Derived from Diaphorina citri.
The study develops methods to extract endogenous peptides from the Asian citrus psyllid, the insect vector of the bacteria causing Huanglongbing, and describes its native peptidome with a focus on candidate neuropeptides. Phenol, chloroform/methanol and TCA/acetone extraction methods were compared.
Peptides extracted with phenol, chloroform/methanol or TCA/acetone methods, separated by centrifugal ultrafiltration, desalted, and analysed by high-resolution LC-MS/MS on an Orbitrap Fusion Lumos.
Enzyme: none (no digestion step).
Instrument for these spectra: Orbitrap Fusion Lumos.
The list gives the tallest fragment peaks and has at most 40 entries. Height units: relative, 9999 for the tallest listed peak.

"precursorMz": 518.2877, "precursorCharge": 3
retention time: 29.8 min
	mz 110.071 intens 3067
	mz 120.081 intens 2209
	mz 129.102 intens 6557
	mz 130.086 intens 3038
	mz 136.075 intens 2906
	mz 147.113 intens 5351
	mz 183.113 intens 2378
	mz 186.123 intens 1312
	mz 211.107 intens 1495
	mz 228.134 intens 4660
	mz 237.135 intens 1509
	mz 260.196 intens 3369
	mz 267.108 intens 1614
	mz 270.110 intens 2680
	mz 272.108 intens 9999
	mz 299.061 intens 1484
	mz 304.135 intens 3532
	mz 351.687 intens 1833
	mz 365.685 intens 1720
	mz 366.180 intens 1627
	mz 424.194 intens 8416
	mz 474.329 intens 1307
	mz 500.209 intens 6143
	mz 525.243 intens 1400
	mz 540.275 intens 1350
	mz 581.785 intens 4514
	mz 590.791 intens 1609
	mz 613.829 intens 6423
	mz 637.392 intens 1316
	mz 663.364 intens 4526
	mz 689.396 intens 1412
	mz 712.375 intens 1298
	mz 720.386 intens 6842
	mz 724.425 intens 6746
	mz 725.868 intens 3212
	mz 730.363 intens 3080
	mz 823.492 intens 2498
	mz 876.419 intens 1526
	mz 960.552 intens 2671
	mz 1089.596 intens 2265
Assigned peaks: y1 147.113 | y2 260.196 | y4 474.329 | y5 637.392 | y6 724.425 | y7 823.492 | y8 960.552 | y9 1089.596 | y10^2 613.829 | y11^2 663.364 | y12^2 720.386 | b2 228.134 | b6 730.363 | b6^2 365.685 | b10^2 590.791 | y1-H2O 129.102 | y1-NH3 130.086 | b2-NH3 211.107 | b10-H2O^2 581.785 | VH internal 237.135 | HE internal 267.108 | VHE internal 366.180 | immonium H 110.071 | immonium Y 136.075
Top candidate: LNVHEHVSYTLLK - high
PTMs: none; Formula: C71H113N19O20; Theoretical neutral mass: 1551.8409 Da; Precursor error: +0.2 ppm; Matched intensity: 62%; Cleavages seen: 12 of 12; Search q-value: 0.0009; Source protein: Succinate--CoA ligase [ADP-forming] subunit beta, mitochondrial (LOC103507361, A0A1S3CXT8); Residues: 35-47; Observed mass: 1551.841 Da; Residues the ladder does not order: none